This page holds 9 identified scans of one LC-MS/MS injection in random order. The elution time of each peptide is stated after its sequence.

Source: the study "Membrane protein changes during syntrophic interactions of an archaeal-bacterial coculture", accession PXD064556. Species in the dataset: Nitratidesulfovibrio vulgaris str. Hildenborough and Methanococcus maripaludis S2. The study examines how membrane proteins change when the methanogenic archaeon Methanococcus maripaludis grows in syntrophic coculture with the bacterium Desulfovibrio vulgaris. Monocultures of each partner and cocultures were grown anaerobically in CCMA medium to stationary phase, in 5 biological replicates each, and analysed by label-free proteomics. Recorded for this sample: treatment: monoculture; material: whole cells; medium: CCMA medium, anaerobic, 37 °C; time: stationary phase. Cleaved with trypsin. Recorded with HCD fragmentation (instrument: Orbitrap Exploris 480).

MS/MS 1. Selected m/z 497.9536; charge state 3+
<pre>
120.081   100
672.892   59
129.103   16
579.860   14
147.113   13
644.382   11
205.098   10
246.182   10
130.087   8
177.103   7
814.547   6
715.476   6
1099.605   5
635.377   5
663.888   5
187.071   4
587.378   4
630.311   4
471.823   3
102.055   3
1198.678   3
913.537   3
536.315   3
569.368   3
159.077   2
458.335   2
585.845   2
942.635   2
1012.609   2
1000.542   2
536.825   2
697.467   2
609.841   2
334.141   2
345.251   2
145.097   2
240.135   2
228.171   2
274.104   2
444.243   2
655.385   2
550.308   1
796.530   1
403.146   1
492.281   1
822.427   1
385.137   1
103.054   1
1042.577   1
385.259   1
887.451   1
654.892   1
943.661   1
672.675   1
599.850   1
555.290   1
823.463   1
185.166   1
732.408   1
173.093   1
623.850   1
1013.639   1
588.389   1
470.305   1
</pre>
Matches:
1. FGESEKVKELVVK | 99%
Marked peaks:
147.113 → y1
246.182 → y2
345.251 → y3
458.335 → y4
587.378 → y5
715.476 → y6
814.547 → y7
942.635 → y8
471.823 → y8(2+)
579.860 → y10(2+)
644.382 → y11(2+)
672.892 → y12(2+)
205.098 → b2
334.141 → b3
129.103 → y1-H2O
130.087 → y1-NH3
228.171 → y2-H2O
569.368 → y5-H2O
697.467 → y6-H2O
796.530 → y7-H2O
635.377 → y11-H2O(2+)
663.888 → y12-H2O(2+)
177.103 → a2
492.281 → precursor-NH3(3+)
159.077 → int. GE-CO
187.071 → int. GE
274.104 → int. GES
403.146 → int. GESE
102.055 → imm. E
120.081 → imm. F
RT (min): 18.2

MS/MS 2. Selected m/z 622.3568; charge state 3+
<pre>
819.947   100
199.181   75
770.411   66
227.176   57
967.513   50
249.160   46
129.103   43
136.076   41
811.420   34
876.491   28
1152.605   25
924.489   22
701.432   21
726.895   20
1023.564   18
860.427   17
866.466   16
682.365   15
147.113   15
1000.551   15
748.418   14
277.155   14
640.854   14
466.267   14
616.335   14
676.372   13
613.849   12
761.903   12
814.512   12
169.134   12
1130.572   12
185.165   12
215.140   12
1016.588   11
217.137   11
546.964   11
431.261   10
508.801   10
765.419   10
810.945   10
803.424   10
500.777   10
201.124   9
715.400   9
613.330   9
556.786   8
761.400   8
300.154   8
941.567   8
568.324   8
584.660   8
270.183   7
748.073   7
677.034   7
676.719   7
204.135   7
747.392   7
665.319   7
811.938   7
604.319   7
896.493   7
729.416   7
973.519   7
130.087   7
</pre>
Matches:
1. ILVSTAKEVIENHGNLK | 99%
Marked peaks:
147.113 → y1
431.261 → y4
568.324 → y5
682.365 → y6
924.489 → y8
1023.564 → y9
1152.605 → y10
640.854 → y11(2+)
676.372 → y12(2+)
726.895 → y13(2+)
770.411 → y14(2+)
819.947 → y15(2+)
546.964 → y15(3+)
876.491 → y16(2+)
584.660 → y16(3+)
227.176 → b2
941.567 → b9
129.103 → y1-H2O
130.087 → y1-NH3
761.400 → y14-H2O(2+)
761.903 → y14-NH3(2+)
810.945 → y15-H2O(2+)
199.181 → a2
Probable co-eluting peptide: IYTTDAIYVGK, charge 2, m/z 622.33; its peaks: y2 204.135, b2 277.155, y4 466.267, b6 665.319, y7 765.419, y8 866.466, y9 967.513, y10 1130.572
RT (min): 23.9

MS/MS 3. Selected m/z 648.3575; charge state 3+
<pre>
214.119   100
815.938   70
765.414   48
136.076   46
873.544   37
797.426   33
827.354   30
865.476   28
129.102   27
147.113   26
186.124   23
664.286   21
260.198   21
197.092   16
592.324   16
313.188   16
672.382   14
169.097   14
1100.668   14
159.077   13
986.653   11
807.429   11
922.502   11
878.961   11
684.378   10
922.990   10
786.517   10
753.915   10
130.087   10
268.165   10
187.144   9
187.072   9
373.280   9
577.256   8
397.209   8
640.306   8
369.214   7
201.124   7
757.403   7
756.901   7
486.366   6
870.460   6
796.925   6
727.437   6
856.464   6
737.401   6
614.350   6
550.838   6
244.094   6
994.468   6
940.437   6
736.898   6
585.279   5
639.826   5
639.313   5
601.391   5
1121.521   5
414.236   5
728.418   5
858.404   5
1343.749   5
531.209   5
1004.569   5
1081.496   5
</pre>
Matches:
1. VNVTGENENISGKDIILK | 99%
Marked peaks:
147.113 → y1
260.198 → y2
373.280 → y3
187.144 → y3(2+)
486.366 → y4
601.391 → y5
786.517 → y7
873.544 → y8
1100.668 → y10
550.838 → y10(2+)
1343.749 → y12
672.382 → y12(2+)
736.898 → y13(2+)
765.414 → y14(2+)
815.938 → y15(2+)
865.476 → y16(2+)
922.502 → y17(2+)
214.119 → b2
313.188 → b3
414.236 → b4
129.102 → y1-H2O
130.087 → y1-NH3
756.901 → y14-NH3(2+)
807.429 → y15-NH3(2+)
856.464 → y16-H2O(2+)
197.092 → b2-NH3
397.209 → b4-NH3
186.124 → a2
159.077 → int. TG
187.072 → int. GE
201.124 → int. VT
244.094 → int. EN
737.401 → y13(2+) 13C
757.403 → y14-NH3(2+) 13C
RT (min): 23.4

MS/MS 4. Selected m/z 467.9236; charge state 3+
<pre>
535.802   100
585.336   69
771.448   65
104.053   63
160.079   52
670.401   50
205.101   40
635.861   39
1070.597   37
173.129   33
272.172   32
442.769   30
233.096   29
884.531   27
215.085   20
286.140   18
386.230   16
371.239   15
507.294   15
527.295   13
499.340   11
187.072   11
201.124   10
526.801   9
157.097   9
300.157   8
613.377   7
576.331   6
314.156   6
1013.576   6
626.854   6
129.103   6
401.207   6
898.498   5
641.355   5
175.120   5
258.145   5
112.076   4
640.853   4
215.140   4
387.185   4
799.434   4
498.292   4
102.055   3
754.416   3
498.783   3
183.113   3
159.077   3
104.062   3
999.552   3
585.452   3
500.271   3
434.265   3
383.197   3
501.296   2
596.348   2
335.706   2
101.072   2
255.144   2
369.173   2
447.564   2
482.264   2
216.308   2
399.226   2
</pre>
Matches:
1. MTVGELTGNKVPR | 99%
Marked peaks:
175.120 → y1
272.172 → y2
371.239 → y3
499.340 → y4
613.377 → y5
670.401 → y6
335.706 → y6(2+)
771.448 → y7
386.230 → y7(2+)
884.531 → y8
442.769 → y8(2+)
1013.576 → y9
507.294 → y9(2+)
1070.597 → y10
535.802 → y10(2+)
585.336 → y11(2+)
635.861 → y12(2+)
233.096 → b2
255.144 → y2-NH3
596.348 → y5-NH3
754.416 → y7-NH3
498.783 → y9-NH3(2+)
526.801 → y10-H2O(2+)
527.295 → y10-NH3(2+)
576.331 → y11-H2O(2+)
626.854 → y12-H2O(2+)
215.085 → b2-H2O
314.156 → b3-H2O
205.101 → a2
129.103 → int. VG-CO
157.097 → int. VG
159.077 → int. TG
173.129 → int. TV-CO
183.113 → int. TV-H2O
187.072 → int. GE
201.124 → int. TV
215.140 → int. LT
258.145 → int. TVG
286.140 → int. VGE
300.157 → int. GEL
387.185 → int. TVGE
399.226 → int. VGEL
401.207 → int. GELT
102.055 → imm. E
104.053 → imm. M
RT (min): 20.7

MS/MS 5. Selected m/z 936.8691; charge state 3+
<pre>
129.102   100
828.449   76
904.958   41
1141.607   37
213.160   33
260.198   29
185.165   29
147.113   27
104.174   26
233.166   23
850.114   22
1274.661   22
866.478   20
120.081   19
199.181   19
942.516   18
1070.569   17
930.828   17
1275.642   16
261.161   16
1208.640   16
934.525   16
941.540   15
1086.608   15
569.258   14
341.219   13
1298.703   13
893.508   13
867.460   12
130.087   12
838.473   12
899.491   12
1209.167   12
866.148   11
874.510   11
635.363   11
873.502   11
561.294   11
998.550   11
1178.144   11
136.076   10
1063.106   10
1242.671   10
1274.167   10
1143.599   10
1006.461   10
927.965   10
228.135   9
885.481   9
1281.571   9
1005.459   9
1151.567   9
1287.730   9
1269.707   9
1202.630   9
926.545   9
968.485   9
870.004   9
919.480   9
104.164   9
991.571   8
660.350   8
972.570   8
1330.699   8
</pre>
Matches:
1. IVLETEKLLNSDALKAEIPAVGEDIK | 90%
Marked peaks:
147.113 → y1
260.198 → y2
561.294 → y5
660.350 → y6
828.449 → y8
941.540 → y9
1070.569 → y10
1141.607 → y11
1269.707 → y12
635.363 → y12(2+)
885.481 → y17(2+)
998.550 → y19(2+)
1298.703 → y24(2+)
866.148 → y24(3+)
213.160 → b2
926.545 → b8
870.004 → b16(2+)
934.525 → b17(2+)
129.102 → y1-H2O
130.087 → y1-NH3
1209.167 → b23-NH3(2+)
185.165 → a2
228.135 → int. AVG
341.219 → int. LLN
569.258 → int. PAVGED
866.478 → y24(3+) 13C
RT (min): 36.5

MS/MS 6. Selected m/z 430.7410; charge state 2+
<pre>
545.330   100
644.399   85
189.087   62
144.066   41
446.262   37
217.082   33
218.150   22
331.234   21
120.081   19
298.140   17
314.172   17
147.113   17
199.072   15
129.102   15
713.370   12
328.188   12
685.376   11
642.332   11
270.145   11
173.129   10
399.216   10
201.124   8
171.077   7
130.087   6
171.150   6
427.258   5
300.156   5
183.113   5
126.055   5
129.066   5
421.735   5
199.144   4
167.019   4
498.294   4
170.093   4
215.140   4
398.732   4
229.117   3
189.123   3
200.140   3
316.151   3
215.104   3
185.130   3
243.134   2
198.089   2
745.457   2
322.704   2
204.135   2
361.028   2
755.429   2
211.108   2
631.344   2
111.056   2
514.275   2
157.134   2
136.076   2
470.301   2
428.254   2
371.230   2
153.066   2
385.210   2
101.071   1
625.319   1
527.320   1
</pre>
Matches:
1. DTVVDLAK | 99%
Marked peaks:
147.113 → y1
218.150 → y2
331.234 → y3
446.262 → y4
545.330 → y5
644.399 → y6
322.704 → y6(2+)
217.082 → b2
316.151 → b3
129.102 → y1-H2O
130.087 → y1-NH3
200.140 → y2-H2O
201.124 → y2-NH3
428.254 → y4-H2O
527.320 → y5-H2O
199.072 → b2-H2O
298.140 → b3-H2O
625.319 → b6-H2O
189.087 → a2
421.735 → precursor-H2O(2+)
157.134 → int. LA-CO
171.150 → int. VV-CO
185.130 → int. LA
199.144 → int. VV
215.104 → int. VD
229.117 → int. DL
300.156 → int. DLA
314.172 → int. VVD
328.188 → int. VDL
427.258 → int. VVDL
RT (min): 18.9

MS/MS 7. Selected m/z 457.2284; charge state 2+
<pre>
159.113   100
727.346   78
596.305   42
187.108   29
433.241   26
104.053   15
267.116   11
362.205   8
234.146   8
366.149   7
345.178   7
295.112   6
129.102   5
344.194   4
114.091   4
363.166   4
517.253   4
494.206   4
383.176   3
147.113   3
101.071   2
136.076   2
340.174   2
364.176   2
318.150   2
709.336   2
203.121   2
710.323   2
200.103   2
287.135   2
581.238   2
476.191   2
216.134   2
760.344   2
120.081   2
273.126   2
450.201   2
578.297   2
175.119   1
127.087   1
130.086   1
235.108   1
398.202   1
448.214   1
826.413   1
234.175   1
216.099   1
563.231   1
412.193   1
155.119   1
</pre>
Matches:
1. SVMYAQSK | 99%
Marked peaks:
147.113 → y1
234.146 → y2
362.205 → y3
433.241 → y4
596.305 → y5
727.346 → y6
364.176 → y6(2+)
826.413 → y7
187.108 → b2
318.150 → b3
129.102 → y1-H2O
130.086 → y1-NH3
216.134 → y2-H2O
344.194 → y3-H2O
345.178 → y3-NH3
578.297 → y5-H2O
709.336 → y6-H2O
710.323 → y6-NH3
159.113 → a2
200.103 → int. AQ
216.099 → int. QS
235.108 → int. YA
267.116 → int. MY-CO
287.135 → int. AQS
295.112 → int. MY
363.166 → int. YAQ
366.149 → int. MYA
450.201 → int. YAQS
494.206 → int. MYAQ
101.071 → imm. Q
104.053 → imm. M
136.076 → imm. Y
RT (min): 10.5

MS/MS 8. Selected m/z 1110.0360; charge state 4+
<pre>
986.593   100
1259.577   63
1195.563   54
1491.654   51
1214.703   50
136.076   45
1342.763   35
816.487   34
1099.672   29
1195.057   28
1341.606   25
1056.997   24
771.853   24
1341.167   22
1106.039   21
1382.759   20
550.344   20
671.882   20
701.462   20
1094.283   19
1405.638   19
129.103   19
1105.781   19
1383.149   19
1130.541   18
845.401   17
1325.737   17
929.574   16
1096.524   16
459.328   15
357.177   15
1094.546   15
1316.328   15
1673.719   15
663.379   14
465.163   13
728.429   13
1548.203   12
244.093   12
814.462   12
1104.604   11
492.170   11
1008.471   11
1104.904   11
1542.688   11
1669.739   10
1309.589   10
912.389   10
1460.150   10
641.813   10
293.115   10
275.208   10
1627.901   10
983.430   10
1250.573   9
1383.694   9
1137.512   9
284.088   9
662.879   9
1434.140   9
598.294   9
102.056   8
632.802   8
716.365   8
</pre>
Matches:
1. ASAM(ox)DPSHVALVSMEMPKDVFEEYEGDIQDIGIDLEALKK | 99%
Marked peaks:
275.208 → y2
459.328 → y4
701.462 → y6
816.487 → y7
929.574 → y8
986.593 → y9
1099.672 → y10
550.344 → y10(2+)
1214.703 → y11
1342.763 → y12
671.882 → y12(2+)
728.429 → y13(2+)
1627.901 → y15
814.462 → y15(2+)
492.170 → b5
912.389 → b9
983.430 → b10
1096.524 → b11
1195.563 → b12
598.294 → b12(2+)
641.813 → b13(2+)
1542.688 → b15
771.853 → b15(2+)
1673.719 → b16
1056.997 → b20(2+)
1130.541 → b21(2+)
1195.057 → b22(2+)
1259.577 → b23(2+)
1405.638 → b25(2+)
1434.140 → b26(2+)
1491.654 → b27(2+)
1548.203 → b28(2+)
1669.739 → b30(2+)
129.103 → y1-H2O
1325.737 → y12-NH3
662.879 → y12-H2O(2+)
663.379 → y12-NH3(2+)
632.802 → b13-H2O(2+)
1250.573 → b23-H2O(2+)
1105.781 → precursor-NH3(4+)
244.093 → int. QD
293.115 → int. EY
357.177 → int. DIQ
465.163 → int. YEGD
716.365 → int. PKDVFE
102.056 → imm. E
136.076 → imm. Y
1106.039 → precursor-NH3(4+) 13C
RT (min): 52.1

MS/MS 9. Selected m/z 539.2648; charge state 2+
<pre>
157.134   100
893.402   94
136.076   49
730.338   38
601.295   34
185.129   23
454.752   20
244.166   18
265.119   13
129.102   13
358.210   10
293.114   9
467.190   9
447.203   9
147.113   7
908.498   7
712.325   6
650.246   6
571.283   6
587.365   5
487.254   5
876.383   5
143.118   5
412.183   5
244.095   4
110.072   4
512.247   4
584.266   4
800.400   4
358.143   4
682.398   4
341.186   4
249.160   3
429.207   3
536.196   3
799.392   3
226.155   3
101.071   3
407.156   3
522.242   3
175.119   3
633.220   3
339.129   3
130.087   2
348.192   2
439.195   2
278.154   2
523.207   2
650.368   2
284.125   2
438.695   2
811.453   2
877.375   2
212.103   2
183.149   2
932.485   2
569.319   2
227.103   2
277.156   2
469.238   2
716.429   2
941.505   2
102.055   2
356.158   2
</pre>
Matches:
1. AIYENENPK | 99%
Marked peaks:
147.113 → y1
244.166 → y2
358.210 → y3
487.254 → y4
601.295 → y5
730.338 → y6
893.402 → y7
447.203 → y7(2+)
185.129 → b2
348.192 → b3
129.102 → y1-H2O
130.087 → y1-NH3
226.155 → y2-H2O
341.186 → y3-NH3
469.238 → y4-H2O
584.266 → y5-NH3
712.325 → y6-H2O
876.383 → y7-NH3
438.695 → y7-NH3(2+)
157.134 → a2
212.103 → int. NP
244.095 → int. EN
249.160 → int. IY-CO
265.119 → int. YE-CO
277.156 → int. IY
293.114 → int. YE
407.156 → int. YEN
536.196 → int. YENE
102.055 → imm. E
136.076 → imm. Y
439.195 → y7-NH3(2+) 13C
RT (min): 10.8